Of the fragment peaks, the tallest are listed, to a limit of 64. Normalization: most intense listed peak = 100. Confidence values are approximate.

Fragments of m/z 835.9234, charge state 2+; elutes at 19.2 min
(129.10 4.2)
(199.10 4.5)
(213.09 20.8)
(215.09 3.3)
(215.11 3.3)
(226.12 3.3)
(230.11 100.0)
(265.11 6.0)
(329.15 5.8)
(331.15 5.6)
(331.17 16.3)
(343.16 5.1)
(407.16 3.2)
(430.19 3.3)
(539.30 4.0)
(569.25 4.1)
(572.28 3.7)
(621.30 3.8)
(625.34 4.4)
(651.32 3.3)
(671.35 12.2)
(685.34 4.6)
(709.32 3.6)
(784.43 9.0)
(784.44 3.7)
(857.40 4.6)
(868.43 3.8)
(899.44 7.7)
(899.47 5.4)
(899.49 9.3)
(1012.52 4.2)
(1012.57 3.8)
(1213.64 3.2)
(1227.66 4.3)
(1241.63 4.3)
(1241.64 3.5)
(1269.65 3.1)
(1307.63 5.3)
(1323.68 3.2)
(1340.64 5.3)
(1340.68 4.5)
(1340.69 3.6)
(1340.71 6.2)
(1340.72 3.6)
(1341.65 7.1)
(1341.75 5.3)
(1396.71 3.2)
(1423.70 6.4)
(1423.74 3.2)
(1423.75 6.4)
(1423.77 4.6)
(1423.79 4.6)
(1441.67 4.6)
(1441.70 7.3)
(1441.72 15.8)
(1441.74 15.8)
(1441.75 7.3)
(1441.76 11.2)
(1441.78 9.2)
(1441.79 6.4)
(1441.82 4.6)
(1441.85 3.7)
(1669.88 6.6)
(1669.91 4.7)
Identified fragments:
230.11  y2
331.15  y3
215.11  b2
671.35  b6
784.43  b7
899.44  b8
1012.52  b9
1241.63  b11
621.30  b11^2+
1340.68  b12
1441.72  b13
213.09  y2-NH3
1340.64  y12-NH3
539.30  b5-H2O
1323.68  b12-NH3
1423.70  b13-H2O
199.10  internal-TP
329.15  internal-NDV
343.16  internal-NID
430.19  internal-NDVT
Suggested sequence: VDVDKNIDINDVTPN
Posterior probability: 99%
Next best: none found
Formula: C70H115N19O28 | Monoisotopic mass: 1669.8159 Da | Error: +9.8 ppm | Explained intensity: 49% | Residues the ladder does not order: V1-D2, V3-N6, N10-D11, P14-N15

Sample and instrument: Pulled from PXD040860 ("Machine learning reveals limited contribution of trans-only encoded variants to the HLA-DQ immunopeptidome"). The sample derives from Homo sapiens. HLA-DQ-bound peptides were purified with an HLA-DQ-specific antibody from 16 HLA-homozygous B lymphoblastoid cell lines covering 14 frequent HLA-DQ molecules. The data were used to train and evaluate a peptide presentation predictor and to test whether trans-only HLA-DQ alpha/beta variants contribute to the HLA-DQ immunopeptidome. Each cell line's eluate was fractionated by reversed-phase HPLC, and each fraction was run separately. Experimental condition: run type: fraction series; strain: IHW09075; material: HLA-homozygous B lymphoblastoid cells; medium: RPMI with 15% fetal bovine serum and sodium pyruvate; extract: HLA-DQ-bound peptides (SPVL3 antibody affinity eluate); fraction: RP-HPLC fraction 19. Enzyme: none (no digestion step). Tandem mass spectra were obtained on TripleTOF 5600.